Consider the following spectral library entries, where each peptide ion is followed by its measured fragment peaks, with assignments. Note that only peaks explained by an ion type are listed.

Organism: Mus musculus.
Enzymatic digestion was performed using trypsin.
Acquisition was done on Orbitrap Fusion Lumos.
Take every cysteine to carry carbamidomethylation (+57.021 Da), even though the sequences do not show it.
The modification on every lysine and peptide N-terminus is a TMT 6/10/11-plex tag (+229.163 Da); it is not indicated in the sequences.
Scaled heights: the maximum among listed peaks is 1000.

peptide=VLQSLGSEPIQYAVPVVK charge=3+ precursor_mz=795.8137
```text
136.076 141 <Y immonium>
169.134 181 <int. VP-CO>
183.150 314 <int. PI-CO>
197.129 137 <int. VP>
211.144 151 <int. PI>
230.171 317 <cleaved tag>
242.150 39 <int. LQ>
264.135 54 <int. QY-CO>
292.130 63 <int. QY>
301.244 63 <a1>
329.239 132 <b1>
336.237 51 <y4^2+>
339.203 298 <int. PIQ>
363.167 85 <int. QYA>
376.276 449 <y1>
442.323 138 <b2>
475.345 490 <y2>
570.382 211 <b3>
574.414 129 <y3>
639.404 69 <b4-H2O>
657.414 273 <b4>
671.466 1000 <y4>
742.503 50 <a5>
752.488 56 <b5-H2O>
770.498 168 <b5>
770.538 39 <y5>
827.519 207 <b6>
841.571 42 <y6>
886.555 44 <a7>
896.541 81 <b7-H2O>
914.552 168 <b7>
1015.598 100 <a8>
1025.583 160 <b8-H2O>
1043.594 564 <b8>
1140.648 42 <b9>
1253.729 63 <b10>
1254.736 74 <b10 iso1>
```
Assignment confidence: confident

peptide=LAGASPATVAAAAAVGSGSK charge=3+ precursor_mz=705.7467
```text
214.119 92 <int. AAA>
230.171 663 <cleaved tag>
343.255 80 <b1>
376.277 376 <y1>
463.309 224 <y2>
520.330 353 <y3>
542.351 208 <b4>
607.362 320 <y4>
611.372 202 <b5-H2O>
629.383 727 <b5>
646.373 78 <y5-H2O>
664.384 1000 <y5>
763.452 326 <y6>
797.473 296 <b7>
834.489 206 <y7>
880.510 679 <b8-H2O>
898.520 462 <b8>
905.527 105 <y8>
997.590 74 <b9>
1068.625 76 <b10>
```
Assignment confidence: confident

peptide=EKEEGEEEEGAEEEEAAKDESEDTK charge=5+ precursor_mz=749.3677
```text
230.170 489 <cleaved tag>
241.082 367 <int. EE-H2O>
259.093 264 <int. EE>
376.276 249 <y1>
477.324 462 <y2>
487.783 192 <b4^2+>
580.814 302 <b6^2+>
592.351 214 <y3>
645.336 370 <b7^2+>
645.838 384 <b7^2+ iso1>
705.380 189 <y8^2+>
709.857 481 <b8^2+>
710.359 542 <b8^2+ iso1>
740.899 236 <y9^2+>
741.401 331 <y9^2+ iso1>
774.378 317 <b9^2+>
774.880 580 <b9^2+ iso1>
776.418 335 <y10^2+>
793.884 126 <b10-H2O^2+>
794.386 196 <b10-H2O^2+ iso1>
802.889 872 <b10^2+>
803.391 1000 <b10^2+ iso1>
808.425 176 <y5>
829.403 115 <b11-H2O^2+>
838.407 322 <b11^2+>
838.909 428 <b11^2+ iso1>
840.940 187 <y11^2+>
841.440 217 <y11^2+ iso1>
902.929 248 <b12^2+>
903.430 342 <b12^2+ iso1>
905.460 132 <y12^2+>
905.962 192 <y12^2+ iso1>
967.450 151 <b13^2+>
967.950 205 <b13^2+ iso1>
1052.495 116 <y7>
```
Assignment confidence: confident

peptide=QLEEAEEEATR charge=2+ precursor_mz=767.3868
```text
158.093 275 <y1-NH3>
173.093 129 <int. AT>
175.119 788 <y1>
201.087 149 <int. EA>
230.171 924 <cleaved tag>
241.082 123 <int. EE-H2O>
259.093 243 <int. EE>
259.141 286 <y2-NH3>
276.167 120 <y2>
312.120 129 <int. EEA-H2O>
330.130 195 <int. EEA>
330.178 136 <y3-NH3>
330.235 522 <a1>
347.205 580 <y3>
358.230 1000 <b1>
443.319 117 <a2>
471.314 369 <b2>
476.247 389 <y4>
600.357 421 <b3>
605.290 328 <y5>
701.405 104 <a4>
729.400 677 <b4>
758.873 115 <p-NH3^2+>
800.437 542 <b5>
805.370 371 <y7>
901.484 105 <a6>
929.480 550 <b6>
934.412 266 <y8>
1058.522 372 <b7>
1063.456 312 <y9>
1176.539 459 <y10>
1187.564 235 <b8>
```
Assignment confidence: confident